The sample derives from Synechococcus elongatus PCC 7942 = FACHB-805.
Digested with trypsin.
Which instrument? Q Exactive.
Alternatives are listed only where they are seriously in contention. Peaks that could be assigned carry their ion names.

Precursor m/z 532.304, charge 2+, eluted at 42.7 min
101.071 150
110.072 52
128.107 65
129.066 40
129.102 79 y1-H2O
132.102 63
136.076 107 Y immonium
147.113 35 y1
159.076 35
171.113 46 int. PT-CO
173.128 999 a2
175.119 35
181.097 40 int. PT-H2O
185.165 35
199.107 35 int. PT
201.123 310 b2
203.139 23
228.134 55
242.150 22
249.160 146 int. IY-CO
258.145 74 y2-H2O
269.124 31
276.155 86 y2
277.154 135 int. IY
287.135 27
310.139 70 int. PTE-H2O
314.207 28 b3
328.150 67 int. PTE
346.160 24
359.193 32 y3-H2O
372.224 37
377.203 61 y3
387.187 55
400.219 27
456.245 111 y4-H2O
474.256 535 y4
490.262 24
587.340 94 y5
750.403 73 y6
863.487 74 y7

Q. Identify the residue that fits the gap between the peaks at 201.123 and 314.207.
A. Here the gap is 113.084, a match for leucine or isoleucine (L/I) with its residue mass of 113.084.

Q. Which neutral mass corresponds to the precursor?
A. The value is 1062.593 Da, the product of (m/z − 1.00728) and 2.

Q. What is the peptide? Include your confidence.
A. TVIYIPTEK
Chance of being right: 99%

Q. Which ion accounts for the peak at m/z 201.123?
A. m/z 201.123: b2, the first 2 residues (TV), charge 1+.

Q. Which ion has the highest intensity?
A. The signal at m/z 173.128 corresponds to a2, namely the first 2 residues (TV), charge 1+, minus CO.